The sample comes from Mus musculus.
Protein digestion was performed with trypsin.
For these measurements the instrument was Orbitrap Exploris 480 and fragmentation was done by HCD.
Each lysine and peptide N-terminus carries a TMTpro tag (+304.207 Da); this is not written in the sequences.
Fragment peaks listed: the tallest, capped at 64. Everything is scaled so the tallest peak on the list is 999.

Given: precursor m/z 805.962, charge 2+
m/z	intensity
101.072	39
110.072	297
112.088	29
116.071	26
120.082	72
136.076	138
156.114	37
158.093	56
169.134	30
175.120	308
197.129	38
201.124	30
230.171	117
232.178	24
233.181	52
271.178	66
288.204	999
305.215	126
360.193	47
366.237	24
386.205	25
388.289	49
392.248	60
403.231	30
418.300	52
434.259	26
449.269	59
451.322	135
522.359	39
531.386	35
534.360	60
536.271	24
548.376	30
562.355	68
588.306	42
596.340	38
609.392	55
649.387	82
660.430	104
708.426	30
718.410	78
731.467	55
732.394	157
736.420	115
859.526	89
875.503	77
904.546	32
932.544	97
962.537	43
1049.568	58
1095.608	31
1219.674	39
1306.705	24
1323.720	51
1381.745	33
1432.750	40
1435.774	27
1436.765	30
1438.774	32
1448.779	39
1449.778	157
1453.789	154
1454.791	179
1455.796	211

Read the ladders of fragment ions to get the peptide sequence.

At charge 2+, a precursor m/z of 805.962 gives a neutral mass of 1609.909 Da.

Series: y; read from: C-terminus; start: water plus a proton (19.018):
y1 175.120: +156.102 = R
y2 288.204: +113.084 = L/I
y3 403.231: +115.027 = D
y 875.503: +472.272 = a gap (residues unknown)
y 962.537: +87.034 = S
y 1049.568: +87.031 = S
y 1219.674: +170.106 = maybe A + V, or G + L/I; order not shown
Step from the final y ion to the whole peptide (MH+): 391.24 = S with the terminal +304.21

b ladder, read from the N-terminal end, beginning with a proton (1.007):
b1 392.248: +391.241 = S with the terminal +304.21
b2 449.269: +57.021 = G
b3 562.355: +113.086 = L/I
b4 649.387: +87.032 = S
b5 736.420: +87.033 = S
b7 932.544: +196.124 = maybe P + V; order not shown
b8 1095.608: +163.064 = Y
b10 1323.720: +228.112 = maybe D + L/I, or E + V, or M + P; order not shown
From: last b ion; to: whole peptide (MH+ - H2O); difference: 269.19 = maybe L/I + R; order not shown

The complement of y 403.231 lies 113.09 from b 1095.608: L/I

Result: SGLSS[gap 196.124]YLDLR, incomplete where a mass is shown. L is written for L/I.

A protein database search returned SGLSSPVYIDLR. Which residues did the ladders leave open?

196.124 Da is PV, whose residues add up to 196.121.
The whole peptide comes to 1609.900 Da, against 1609.909 measured.

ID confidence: secure, 99%
Peak annotations: 112.088 (Imm-R-NH3), 136.076 (Imm-Y), 158.093 (y1-NH3), 169.134 (int PV-CO), 175.120 (y1), 197.129 (int PV), 201.124 (int LS), 271.178 (y2-NH3), 288.204 (y2), 305.215 (tag ion), 360.193 (int PVY), 386.205 (y3-NH3), 392.248 (b1), 403.231 (y3), 449.269 (b2), 534.360 (a3), 562.355 (b3), 588.306 (int PVYID), 649.387 (b4), 708.426 (a5), 718.410 (b5-H2O), 736.420 (b5), 875.503 (y7), 904.546 (a7), 932.544 (b7), 962.537 (y8), 1049.568 (y9), 1095.608 (b8), 1219.674 (y11), 1323.720 (b10)